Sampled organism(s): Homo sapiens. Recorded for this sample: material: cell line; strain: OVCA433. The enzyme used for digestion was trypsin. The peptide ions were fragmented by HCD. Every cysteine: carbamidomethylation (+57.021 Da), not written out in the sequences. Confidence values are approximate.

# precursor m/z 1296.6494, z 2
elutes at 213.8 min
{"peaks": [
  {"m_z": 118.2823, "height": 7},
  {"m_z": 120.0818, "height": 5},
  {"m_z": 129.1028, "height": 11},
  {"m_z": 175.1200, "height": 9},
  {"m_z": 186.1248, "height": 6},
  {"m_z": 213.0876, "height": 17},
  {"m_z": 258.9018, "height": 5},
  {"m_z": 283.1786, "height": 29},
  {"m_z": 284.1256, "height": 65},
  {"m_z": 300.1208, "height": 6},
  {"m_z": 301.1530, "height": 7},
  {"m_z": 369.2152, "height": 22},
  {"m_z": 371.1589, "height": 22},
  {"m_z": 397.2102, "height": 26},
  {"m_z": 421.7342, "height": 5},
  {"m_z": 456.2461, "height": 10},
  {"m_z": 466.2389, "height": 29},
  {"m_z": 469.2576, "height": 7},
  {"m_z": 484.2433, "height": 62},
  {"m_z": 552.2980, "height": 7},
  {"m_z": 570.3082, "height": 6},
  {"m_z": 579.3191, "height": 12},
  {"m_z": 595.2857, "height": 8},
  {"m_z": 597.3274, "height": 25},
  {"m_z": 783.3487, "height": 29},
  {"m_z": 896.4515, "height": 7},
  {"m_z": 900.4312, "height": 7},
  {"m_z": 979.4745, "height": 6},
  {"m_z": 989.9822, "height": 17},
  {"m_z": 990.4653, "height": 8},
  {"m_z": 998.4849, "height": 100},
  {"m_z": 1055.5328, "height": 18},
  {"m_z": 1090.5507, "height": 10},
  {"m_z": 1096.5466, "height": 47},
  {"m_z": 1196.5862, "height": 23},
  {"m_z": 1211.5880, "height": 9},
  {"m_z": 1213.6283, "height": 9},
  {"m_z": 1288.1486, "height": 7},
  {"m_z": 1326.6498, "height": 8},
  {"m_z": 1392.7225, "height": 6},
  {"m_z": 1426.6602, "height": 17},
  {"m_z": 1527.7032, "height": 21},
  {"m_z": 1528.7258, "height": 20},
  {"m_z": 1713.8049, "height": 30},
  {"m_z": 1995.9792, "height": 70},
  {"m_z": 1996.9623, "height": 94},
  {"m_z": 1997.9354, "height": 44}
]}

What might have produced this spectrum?
LSPDAIPGKWTSQDSLLGMEFSGR
Confidence: 99%
Other possibilities: none found

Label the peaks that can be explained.
m/z 120.08: F immonium
m/z 175.12: y1
m/z 186.12: internal GK
m/z 213.09: internal PD
m/z 283.18: internal PGK
m/z 284.13: internal PDA
m/z 300.12: internal SPD
m/z 371.16: internal SPDA
m/z 397.21: internal PDAI
m/z 456.25: a5
m/z 466.24: y4
m/z 469.26: internal PGKW
m/z 484.24: b5
m/z 570.31: internal PGKWT
m/z 579.32: b6-H2O
m/z 595.29: y5
m/z 597.33: b6
m/z 783.35: y7
m/z 989.98: y18-NH3++
m/z 998.48: y18++
m/z 1090.55: y20++
m/z 1096.55: y10
m/z 1196.59: y22++
m/z 1211.59: y11
m/z 1288.15: precursor-NH3++
m/z 1426.66: y13
m/z 1527.70: y14
m/z 1713.80: y15
m/z 1995.98: y18

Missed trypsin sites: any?
The peptide has 1, after K9.

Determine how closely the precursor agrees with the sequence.
The calculated m/z comes out at 1296.6418, for an error of +5.9 ppm.

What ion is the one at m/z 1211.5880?
What appears at m/z 1211.5880 is y11, namely the last 11 residues (DSLLGMEFSGR), charge 1+.

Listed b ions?
b5 and b6.